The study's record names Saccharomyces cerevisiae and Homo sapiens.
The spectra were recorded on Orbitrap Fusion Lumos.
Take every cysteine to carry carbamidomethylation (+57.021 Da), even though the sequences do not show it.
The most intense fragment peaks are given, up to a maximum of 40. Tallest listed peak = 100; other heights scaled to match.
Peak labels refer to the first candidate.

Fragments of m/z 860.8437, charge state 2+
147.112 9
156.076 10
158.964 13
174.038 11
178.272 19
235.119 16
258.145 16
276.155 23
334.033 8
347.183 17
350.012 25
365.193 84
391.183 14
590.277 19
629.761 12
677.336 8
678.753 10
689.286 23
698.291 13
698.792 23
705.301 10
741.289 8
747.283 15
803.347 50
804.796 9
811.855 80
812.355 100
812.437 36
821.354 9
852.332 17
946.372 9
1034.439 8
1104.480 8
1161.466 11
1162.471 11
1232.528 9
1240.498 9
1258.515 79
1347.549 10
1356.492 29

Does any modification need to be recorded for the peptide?
Yes, it carries phosphorylation on S8.

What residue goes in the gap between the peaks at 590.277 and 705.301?
A difference of 115.024 is observed; it matches aspartate (D), residue mass 115.027.

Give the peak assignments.
147.112 [y1]; 276.155 [y2]; 391.183 [y3]; 590.277 [y5]; 705.301 [y6]; 1356.492 [y12]; 678.753 [y12 2+]; 747.283 [y13 2+]; 365.193 [b3]; 677.336 [b6]; 258.145 [y2-H2O]; 946.372 [y9-H3PO4]; 1161.466 [y11-H3PO4]; 1258.515 [y12-H3PO4]; 629.761 [y12-H3PO4 2+]; 698.291 [y13-H3PO4 2+]; 347.183 [b3-H2O]; 1232.528 [b12-H3PO4]; 1347.549 [b13-H3PO4]; 811.855 [parent-H3PO4 2+]; 852.332 [parent-NH3 2+]; 235.119 [internal-HP]; 812.355 [parent-H3PO4 2+ isotope]; 1162.471 [y11-H3PO4 isotope]

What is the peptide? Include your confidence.
  LNHPSQGS[+79.9663]DDAQDEK (very likely)

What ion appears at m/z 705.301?
Assignment for m/z 705.301: y6, i.e. the last 6 residues (DAQDEK), charge 1+.

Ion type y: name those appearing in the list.
y1, y2, y3, y5, y6, y12 and y13.

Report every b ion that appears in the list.
b3 and b6.